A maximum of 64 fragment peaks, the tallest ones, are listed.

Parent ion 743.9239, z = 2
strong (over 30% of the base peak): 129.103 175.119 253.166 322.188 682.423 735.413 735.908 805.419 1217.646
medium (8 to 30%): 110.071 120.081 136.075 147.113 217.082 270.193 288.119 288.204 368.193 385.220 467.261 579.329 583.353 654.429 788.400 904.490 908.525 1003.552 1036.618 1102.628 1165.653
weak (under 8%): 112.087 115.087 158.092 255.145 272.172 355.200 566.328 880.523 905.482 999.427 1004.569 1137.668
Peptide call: LRDVVVPEKEFR
How sure: 0.99
Modifications: none; Chemical formula: C67H111N19O19; Calculated monoisotopic mass: 1485.8304 Da; Explained intensity: 82%; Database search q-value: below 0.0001; Measured neutral mass: 1485.833 Da
What each peak is: y2 = 322.188; y1 = 175.119; y6 = 805.419; b2-NH3 = 253.166; parent-NH3 2+ isotope = 735.908; b6 = 682.423; parent-NH3 2+ = 735.413; y10 = 1217.646; b3 = 385.220; y4 = 579.329; b8 = 908.525; b3-NH3 = 368.193; b10 = 1165.653; y9 = 1102.628; a6 = 654.429; y7 = 904.490; b2 = 270.193; imm(F) = 120.081; b5 = 583.353; b4-NH3 = 467.261; y8 = 1003.552; b9 = 1036.618; y6-NH3 = 788.400; a10 = 1137.668; imm(R-NH3) = 112.087; y1-NH3 = 158.092; b5-NH3 = 566.328; int(PEK) = 355.200; a8 = 880.523

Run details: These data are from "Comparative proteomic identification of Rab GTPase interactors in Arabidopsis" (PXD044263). Organism: Arabidopsis thaliana. Recorded for this sample: strain: Col-0; material: roots; treatment: naphthyl acetic acid; dose: 5 µM; time: 3 days after treatment (17 days growth); medium: 0.3x Murashige and Skoog, 1% sucrose, liquid; extract: anti-GFP co-immunoprecipitation of crosslinked microsomes. Peptides were generated by digestion with trypsin. MS instrument: Q Exactive.